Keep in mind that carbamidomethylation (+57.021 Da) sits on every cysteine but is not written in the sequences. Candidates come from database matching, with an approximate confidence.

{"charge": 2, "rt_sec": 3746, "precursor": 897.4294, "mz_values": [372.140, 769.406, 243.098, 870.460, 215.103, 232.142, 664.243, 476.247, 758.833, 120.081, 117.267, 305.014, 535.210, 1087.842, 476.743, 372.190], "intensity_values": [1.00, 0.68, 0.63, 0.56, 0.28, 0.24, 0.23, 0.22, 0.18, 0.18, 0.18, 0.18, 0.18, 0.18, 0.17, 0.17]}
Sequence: (ac)-AEEYEFLTPVEEAPK
Conf.: 40%
Other contenders: something else, probability 60%
Interpreted peaks:
- Imm-F, 120.081
- a2, 215.103
- b2, 243.098
- b3, 372.140
- b4, 535.210
- b5, 664.243
- y7, 769.406
- y8, 870.460

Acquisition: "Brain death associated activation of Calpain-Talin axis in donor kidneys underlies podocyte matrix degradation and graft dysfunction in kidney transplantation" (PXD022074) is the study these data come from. The sample analysed here came from Homo sapiens. The digest was prepared with trypsin. For these measurements the instrument was Q Exactive HF.